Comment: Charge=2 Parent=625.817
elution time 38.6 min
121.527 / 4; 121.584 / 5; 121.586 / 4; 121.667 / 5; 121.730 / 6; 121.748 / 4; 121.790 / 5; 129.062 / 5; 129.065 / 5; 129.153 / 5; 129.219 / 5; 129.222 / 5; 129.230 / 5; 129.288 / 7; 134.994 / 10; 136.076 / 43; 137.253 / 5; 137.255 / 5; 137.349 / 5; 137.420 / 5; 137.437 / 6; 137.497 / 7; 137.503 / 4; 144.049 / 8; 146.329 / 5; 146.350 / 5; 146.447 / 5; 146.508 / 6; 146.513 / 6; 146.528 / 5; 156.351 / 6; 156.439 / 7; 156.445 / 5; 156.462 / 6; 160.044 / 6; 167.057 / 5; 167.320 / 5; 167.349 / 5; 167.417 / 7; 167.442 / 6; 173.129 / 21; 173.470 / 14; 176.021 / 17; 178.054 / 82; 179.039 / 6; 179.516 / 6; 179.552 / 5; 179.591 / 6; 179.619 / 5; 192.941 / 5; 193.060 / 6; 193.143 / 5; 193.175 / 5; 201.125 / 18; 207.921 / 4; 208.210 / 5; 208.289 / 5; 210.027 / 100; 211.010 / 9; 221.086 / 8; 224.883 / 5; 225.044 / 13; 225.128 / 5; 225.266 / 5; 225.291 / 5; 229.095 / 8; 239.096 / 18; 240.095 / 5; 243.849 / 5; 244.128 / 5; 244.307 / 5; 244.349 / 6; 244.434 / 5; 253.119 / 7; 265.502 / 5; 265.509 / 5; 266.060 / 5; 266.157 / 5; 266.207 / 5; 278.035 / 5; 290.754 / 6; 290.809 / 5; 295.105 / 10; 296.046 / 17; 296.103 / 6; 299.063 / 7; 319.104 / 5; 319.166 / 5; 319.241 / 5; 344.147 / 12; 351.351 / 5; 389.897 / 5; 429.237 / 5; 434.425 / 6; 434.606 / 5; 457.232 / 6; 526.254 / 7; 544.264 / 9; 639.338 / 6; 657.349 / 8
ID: SLIDDIINNYA
Assignment confidence: 0.70
Runners-up: another sequence or form (prob. 0.30)
Precursor neutral mass: 1249.619 Da
Ions assigned:
ion	m/z
y2	253.119
b2	201.125
b4	429.237
b5	544.264
b6	657.349
b5-H2O	526.254
b6-H2O	639.338
a2	173.129
imm. Y	136.076

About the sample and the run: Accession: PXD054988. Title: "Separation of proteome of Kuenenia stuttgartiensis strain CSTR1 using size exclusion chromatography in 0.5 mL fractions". Sampled organism(s): Candidatus Kuenenia stuttgartensis. Cell extract of the anammox bacterium Kuenenia stuttgartiensis strain CSTR1 was separated by size exclusion chromatography into 0.5 mL fractions. Each fraction and the crude extract were analysed by shotgun proteomics to map protein elution profiles. Sample conditions: run type: fraction series; strain: CSTR1; material: cell extract; extract: size exclusion fraction F3 (0.5 mL); fraction: F3. Enzyme: trypsin. How were the spectra acquired? On Orbitrap Fusion, using HCD.